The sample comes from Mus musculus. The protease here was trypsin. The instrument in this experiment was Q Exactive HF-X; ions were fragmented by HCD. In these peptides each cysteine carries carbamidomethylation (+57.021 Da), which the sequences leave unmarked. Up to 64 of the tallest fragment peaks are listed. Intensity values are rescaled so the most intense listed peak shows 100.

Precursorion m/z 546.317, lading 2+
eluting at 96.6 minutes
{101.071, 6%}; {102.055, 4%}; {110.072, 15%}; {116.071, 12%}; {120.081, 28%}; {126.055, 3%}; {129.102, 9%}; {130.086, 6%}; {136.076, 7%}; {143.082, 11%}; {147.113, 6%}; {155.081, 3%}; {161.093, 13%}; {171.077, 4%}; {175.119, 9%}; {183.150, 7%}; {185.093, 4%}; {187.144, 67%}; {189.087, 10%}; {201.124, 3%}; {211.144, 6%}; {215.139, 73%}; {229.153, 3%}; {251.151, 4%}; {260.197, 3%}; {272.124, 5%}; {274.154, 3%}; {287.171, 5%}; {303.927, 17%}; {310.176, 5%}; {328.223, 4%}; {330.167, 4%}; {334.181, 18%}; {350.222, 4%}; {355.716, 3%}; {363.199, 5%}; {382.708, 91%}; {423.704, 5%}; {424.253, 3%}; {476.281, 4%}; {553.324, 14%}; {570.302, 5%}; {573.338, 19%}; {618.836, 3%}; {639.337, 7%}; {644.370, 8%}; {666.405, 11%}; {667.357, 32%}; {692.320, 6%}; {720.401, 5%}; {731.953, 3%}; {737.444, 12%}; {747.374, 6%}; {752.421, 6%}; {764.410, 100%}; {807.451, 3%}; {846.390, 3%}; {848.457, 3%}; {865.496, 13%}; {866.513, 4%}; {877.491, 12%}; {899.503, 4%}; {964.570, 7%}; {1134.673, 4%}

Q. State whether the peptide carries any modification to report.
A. Negative.

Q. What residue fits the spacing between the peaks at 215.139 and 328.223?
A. For a gap of 113.084, the match is leucine or isoleucine (L/I), with residue mass 113.084.

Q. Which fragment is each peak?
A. 175.119 [y1 +R], 570.302 [y4 +TFF], 667.357 [y5 +P], 334.181 [y5++], 764.410 [y6 +P], 382.708 [y6++], 877.491 [y7 +I], 215.139 [b2 +TL], 328.223 [b3 +I], 899.503 [b8-H2O], 187.144 [a2], 183.150 [internal-IP-CO], 211.144 [internal-IP], 120.081 [imm(F)]

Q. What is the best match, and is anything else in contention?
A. {"TLIPPTFFR": "99%"}
Probably co-isolated: STTTIGLVQALGAHLR [z=3] - 189.087 [b2], 553.324 [y5], 666.405 [y6], 737.444 [y7], 865.496 [y8], 964.570 [y9], 1134.673 [y11]